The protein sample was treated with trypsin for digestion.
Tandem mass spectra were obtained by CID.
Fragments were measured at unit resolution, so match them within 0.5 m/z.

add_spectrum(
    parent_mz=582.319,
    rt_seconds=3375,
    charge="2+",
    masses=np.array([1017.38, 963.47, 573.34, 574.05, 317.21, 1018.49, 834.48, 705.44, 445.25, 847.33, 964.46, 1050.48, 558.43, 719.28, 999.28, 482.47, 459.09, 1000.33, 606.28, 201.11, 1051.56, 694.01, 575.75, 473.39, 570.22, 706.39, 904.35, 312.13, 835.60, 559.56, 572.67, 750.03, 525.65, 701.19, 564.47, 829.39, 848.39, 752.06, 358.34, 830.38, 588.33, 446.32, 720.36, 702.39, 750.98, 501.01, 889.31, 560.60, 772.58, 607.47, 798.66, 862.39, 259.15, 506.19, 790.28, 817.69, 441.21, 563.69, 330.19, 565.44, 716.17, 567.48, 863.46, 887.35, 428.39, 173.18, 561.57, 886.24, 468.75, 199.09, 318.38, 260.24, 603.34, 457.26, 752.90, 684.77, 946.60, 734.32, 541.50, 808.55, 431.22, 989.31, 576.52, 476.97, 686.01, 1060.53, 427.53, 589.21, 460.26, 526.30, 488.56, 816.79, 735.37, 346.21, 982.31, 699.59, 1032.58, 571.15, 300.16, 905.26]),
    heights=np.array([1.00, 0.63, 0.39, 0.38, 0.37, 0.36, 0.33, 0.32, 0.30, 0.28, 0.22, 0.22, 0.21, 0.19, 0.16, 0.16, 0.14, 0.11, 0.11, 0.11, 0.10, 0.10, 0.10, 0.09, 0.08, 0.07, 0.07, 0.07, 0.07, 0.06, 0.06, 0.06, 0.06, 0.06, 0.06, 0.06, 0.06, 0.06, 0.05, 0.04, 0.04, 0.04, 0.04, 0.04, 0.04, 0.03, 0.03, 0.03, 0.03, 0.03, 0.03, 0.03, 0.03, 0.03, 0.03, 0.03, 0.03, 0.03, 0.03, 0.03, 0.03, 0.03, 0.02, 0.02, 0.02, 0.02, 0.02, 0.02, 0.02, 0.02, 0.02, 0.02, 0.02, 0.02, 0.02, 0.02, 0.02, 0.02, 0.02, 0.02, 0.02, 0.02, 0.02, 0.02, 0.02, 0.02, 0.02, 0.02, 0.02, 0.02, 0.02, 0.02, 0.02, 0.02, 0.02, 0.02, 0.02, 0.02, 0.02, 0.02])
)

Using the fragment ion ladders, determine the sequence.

A neutral mass of 1162.623 Da follows from the precursor at m/z 582.319 with charge 2+.

y series, C-terminal end first, starting from the mass of water plus a proton (19.018):
y? 317.21: +298.19 = a gap of unknown composition
y? 445.25: +128.04 = K/Q
y? 558.43: +113.18 = L/I
y? 705.44: +147.01 = F
y? 834.48: +129.04 = E
y? 963.47: +128.99 = E
y? 1050.48: +87.01 = S
The whole peptide (MH+) lies 113.15 above the last y ion, matching L/I

b ladder, read from the N-terminal end, beginning with a proton (1.007):
b2 201.11: +200.10 = a gap that could be A + E, or C + P, or L/I + S, or T + V
b3 330.19: +129.08 = E
b4 459.09: +128.90 = E
b5 606.28: +147.19 = F
b6 719.28: +113.00 = L/I
b7 847.33: +128.05 = K/Q
b8 904.35: +57.02 = G
b9 1017.38: +113.03 = L/I
Between the last b ion and the whole peptide (MH+ - H2O): 128.24 = K/Q

Match = ISEEFLQGLK, mass (calc.) = 1162.623 Da. The mass differences alone cannot distinguish L from I or K from Q.

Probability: 99%
Peak labels:
m/z 173.18: a2
m/z 201.11: b2
m/z 312.13: b3-H2O
m/z 317.21: y3
m/z 330.19: b3
m/z 441.21: b4-H2O
m/z 445.25: y4
m/z 446.32: y4 isotope
m/z 459.09: b4
m/z 460.26: b4 isotope
m/z 473.39: y8-H2O++
m/z 482.47: y8++
m/z 558.43: y5
m/z 559.56: y5 isotope
m/z 573.34: p-H2O++
m/z 588.33: b5-H2O
m/z 589.21: b5-H2O isotope
m/z 606.28: b5
m/z 607.47: b5 isotope
m/z 705.44: y6
m/z 706.39: y6 isotope
m/z 719.28: b6
m/z 720.36: b6 isotope
m/z 829.39: b7-H2O
m/z 834.48: y7
m/z 835.60: y7 isotope
m/z 847.33: b7
m/z 848.39: b7 isotope
m/z 887.35: b8-NH3
m/z 904.35: b8
m/z 905.26: b8 isotope
m/z 963.47: y8
m/z 964.46: y8 isotope
m/z 1017.38: b9
m/z 1018.49: b9 isotope
m/z 1050.48: y9
m/z 1051.56: y9 isotope